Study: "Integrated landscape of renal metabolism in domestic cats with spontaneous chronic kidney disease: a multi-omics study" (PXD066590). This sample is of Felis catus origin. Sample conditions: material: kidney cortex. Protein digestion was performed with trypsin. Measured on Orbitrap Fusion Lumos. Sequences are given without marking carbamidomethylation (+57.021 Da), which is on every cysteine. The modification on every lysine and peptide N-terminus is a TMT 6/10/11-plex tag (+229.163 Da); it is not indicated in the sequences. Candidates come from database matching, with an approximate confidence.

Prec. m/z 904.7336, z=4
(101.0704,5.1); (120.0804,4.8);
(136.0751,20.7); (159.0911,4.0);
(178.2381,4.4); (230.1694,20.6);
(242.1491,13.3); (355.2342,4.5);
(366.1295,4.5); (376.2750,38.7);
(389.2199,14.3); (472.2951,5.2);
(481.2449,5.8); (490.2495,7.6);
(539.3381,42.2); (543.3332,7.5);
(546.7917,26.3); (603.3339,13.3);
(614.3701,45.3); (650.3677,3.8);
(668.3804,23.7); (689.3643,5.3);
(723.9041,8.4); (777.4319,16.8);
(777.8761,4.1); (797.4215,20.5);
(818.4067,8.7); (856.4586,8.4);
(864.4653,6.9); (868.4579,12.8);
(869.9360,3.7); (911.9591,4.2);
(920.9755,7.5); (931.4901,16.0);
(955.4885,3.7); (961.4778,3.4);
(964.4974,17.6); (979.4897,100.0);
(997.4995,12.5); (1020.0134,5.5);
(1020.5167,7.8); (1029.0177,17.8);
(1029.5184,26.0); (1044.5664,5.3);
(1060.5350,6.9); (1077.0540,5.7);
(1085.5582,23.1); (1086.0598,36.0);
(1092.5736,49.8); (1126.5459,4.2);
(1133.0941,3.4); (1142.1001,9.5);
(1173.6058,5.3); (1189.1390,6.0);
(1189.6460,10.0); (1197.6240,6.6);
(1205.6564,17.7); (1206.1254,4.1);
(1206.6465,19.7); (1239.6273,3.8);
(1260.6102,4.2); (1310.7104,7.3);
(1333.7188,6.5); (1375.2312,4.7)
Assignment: LEAAYSDLLQLLESEKDLEEAEEYK
Confidence: 99%
Modified residues: only the fixed ones | Calculated mass: 3614.9063 Da | Backbone bonds with an ion: 22 of 24 | Protein match: Tubulin-specific chaperone A (TBCA, A0ABI7YUD5) | Residues: 71-95 | Species: Felis catus | Measured neutral mass: 3614.905 Da
Fragment assignments: 979.4897 = b7, 1092.5736 = b8, 614.3701 = b4, 539.3381 = y2, 376.2750 = y1, 1086.0598 = y14(2+) iso1, 1029.5184 = y13(2+) iso1, 668.3804 = y3, 1085.5582 = y14(2+), 136.0751 = imm(Y), 230.1694 = intact tag, 797.4215 = y4, 1029.0177 = y13(2+), 1205.6564 = b9, 964.4974 = y12(2+), 777.4319 = b5, 242.1491 = int. LQ, 868.4579 = y5, 997.4995 = y6, 1189.6460 = b17(2+) iso1, 1142.1001 = y15(2+), 856.4586 = y10(2+), 1020.5167 = y13-H2O(2+) iso1, 490.2495 = y6-H2O(2+), 920.9755 = y11(2+), 543.3332 = b3, 1310.7104 = y18-NH3(2+), 864.4653 = b6, 1197.6240 = y16-NH3(2+), 1333.7188 = b10, 1189.1390 = b17(2+), 1077.0540 = y14-NH3(2+), 1020.0134 = y13-H2O(2+), 689.3643 = int. SEKD, 472.2951 = b2, 101.0704 = imm(Q), 366.1295 = int. YSD, 355.2342 = int. LLQ, 1126.5459 = y7, 1206.1254 = y16(2+), 650.3677 = y3-H2O, 1239.6273 = y8, 955.4885 = y12-H2O(2+), 961.4778 = b7-H2O, 1133.0941 = y15-H2O(2+)